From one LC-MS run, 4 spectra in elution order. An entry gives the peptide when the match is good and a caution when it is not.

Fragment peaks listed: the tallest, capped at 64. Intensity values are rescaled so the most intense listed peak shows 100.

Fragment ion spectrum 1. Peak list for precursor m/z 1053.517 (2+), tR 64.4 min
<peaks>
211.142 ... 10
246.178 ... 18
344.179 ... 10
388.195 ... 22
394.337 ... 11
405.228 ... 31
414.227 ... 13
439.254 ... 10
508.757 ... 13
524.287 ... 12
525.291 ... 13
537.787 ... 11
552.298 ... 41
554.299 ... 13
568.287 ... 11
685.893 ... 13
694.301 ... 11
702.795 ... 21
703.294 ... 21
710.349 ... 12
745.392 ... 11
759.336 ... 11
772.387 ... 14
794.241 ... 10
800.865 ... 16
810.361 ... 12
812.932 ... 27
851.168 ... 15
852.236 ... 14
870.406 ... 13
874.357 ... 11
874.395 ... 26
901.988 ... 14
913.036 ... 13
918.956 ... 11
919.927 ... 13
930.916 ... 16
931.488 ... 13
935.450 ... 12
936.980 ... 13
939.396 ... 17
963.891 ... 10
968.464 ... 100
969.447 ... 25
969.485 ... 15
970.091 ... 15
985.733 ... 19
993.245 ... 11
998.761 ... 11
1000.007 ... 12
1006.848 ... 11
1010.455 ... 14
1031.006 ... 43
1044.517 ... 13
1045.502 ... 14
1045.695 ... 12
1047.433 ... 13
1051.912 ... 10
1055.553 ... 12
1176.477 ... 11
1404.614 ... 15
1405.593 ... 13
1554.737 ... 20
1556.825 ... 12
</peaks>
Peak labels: 246.178: y2; 1554.737: y13; 919.927: y15++; 968.464: y16++; 405.228: b3; 552.298: b4; 772.387: b6; 1047.433: b8; 1176.477: b9; 1404.614: b11; 702.795: b11++; 759.336: b12++; 874.395: b14++; 930.916: b15++; 800.865: b13-H2O++; 1044.517: precursor-H2O++; 344.179: int LTE; 703.294: b11++ iso1
ID: [Carbamidomethyl]-IPHFGYC[Carbamidomethyl]DEIDLTELVK [0.70]
Neutral mass: 2105.019 Da

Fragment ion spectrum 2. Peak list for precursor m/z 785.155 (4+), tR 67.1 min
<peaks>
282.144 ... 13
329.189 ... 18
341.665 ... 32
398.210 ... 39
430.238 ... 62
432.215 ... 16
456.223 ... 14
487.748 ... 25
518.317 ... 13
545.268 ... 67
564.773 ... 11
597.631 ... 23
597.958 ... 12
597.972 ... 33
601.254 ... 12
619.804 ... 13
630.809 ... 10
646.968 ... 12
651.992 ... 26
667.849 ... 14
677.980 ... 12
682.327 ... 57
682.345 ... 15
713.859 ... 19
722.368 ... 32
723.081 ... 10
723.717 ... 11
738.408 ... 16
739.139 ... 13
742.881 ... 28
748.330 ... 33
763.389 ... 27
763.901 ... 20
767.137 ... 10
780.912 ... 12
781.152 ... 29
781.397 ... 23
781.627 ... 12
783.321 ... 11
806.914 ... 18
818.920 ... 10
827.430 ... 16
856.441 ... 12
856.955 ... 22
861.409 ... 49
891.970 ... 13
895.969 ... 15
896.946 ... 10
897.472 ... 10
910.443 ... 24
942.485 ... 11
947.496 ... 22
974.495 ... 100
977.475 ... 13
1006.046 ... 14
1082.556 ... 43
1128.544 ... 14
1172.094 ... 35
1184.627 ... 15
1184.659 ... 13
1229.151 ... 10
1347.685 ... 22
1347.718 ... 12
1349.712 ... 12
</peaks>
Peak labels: 329.189: y3; 430.238: y4; 545.268: y5; 682.327: y6; 341.665: y6++; 398.210: y7++; 910.443: y8; 1128.544: y10; 564.773: y10++; 713.859: y13++; 763.389: y14++; 827.430: y15++; 597.631: y16+++; 977.475: y17++; 651.992: y17+++; 1082.556: y19++; 601.254: b4; 748.330: b5; 861.409: b6; 974.495: b7; 487.748: b7++; 1184.627: b9; 1347.685: b10; 742.881: b11++; 806.914: b12++; 856.441: b13++; 891.970: b14++; 1172.094: b19++; 619.804: y11-H2O++; 818.920: y15-NH3++
ID: [Carbamidomethyl]-EREEFLIPIYHQVAVQFADLHDTPGR [0.25]; else E[Carbamidomethyl]REEFLIPIYHQVAVQFADLHDTPGR [0.15]; else ERE[Carbamidomethyl]EFLIPIYHQVAVQFADLHDTPGR [0.15]; else EREE[Carbamidomethyl]FLIPIYHQVAVQFADLHDTPGR [0.10]
The peaks do not settle the modification site.
Neutral mass: 3136.591 Da

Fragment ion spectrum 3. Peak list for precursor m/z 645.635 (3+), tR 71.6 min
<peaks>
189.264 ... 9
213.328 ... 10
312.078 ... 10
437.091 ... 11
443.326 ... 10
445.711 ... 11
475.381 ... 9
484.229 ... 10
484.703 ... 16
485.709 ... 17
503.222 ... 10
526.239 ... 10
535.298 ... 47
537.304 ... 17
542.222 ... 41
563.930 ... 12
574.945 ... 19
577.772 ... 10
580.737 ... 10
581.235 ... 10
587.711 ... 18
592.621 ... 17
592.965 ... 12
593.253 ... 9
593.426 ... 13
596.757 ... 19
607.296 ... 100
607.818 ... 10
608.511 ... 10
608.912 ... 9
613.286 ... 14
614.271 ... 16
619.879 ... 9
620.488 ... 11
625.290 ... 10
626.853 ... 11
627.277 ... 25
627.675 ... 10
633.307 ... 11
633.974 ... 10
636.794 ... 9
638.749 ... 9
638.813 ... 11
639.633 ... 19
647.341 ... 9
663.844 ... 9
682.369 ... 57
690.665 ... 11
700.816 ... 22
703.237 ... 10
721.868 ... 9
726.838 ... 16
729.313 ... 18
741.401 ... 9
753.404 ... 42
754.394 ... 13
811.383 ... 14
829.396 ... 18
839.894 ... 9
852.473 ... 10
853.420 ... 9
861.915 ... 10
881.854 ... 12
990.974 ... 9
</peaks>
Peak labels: 535.298: y5; 682.369: y6; 753.404: y7; 852.473: y8; 503.222: y9++; 811.383: y15++; 861.915: y16++; 574.945: y16+++; 607.296: y17+++; 639.633: precursor-H2O+++
ID: DPTAVIFGEDVAFGGVFR + a calcium ion in place of two protons (+37.947 Da) (site open) [0.40]
Neutral mass: 1933.883 Da

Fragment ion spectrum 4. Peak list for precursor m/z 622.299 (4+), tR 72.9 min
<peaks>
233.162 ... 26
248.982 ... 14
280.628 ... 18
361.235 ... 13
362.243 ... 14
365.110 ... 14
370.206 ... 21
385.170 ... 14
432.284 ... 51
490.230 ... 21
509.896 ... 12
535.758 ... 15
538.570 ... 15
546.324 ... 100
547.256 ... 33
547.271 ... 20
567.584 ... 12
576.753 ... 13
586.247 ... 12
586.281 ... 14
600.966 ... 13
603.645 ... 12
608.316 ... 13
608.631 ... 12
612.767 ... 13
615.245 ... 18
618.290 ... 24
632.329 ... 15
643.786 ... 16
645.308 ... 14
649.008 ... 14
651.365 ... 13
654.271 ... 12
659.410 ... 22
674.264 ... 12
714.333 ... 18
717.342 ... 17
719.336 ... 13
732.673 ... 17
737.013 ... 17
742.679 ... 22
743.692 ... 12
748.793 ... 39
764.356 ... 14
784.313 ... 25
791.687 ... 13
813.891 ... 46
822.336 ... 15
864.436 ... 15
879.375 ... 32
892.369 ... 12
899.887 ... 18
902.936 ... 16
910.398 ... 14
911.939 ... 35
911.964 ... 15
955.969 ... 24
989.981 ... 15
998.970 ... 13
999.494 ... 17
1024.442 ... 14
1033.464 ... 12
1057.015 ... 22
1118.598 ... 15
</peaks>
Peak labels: 432.284: y4; 546.324: y5; 659.410: y6; 1118.598: y10; 764.356: y13++; 813.891: y14++; 911.939: y16++; 998.970: y18++; 490.230: b4; 902.936: y16-H2O++; 989.981: y18-H2O++; 233.162: a2
ID: LFNDSSPVVLEESWDALNAITK + a calcium ion in place of two protons (+37.947 Da) (site open) [0.40]
Neutral mass: 2485.167 Da

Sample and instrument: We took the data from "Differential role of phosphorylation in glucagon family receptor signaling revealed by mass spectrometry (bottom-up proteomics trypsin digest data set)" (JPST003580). Sample organism: Homo sapiens. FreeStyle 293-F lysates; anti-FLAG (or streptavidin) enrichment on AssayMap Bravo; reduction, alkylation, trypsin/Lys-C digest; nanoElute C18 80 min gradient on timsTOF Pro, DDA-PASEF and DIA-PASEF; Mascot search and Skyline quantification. Cleaved with trypsin.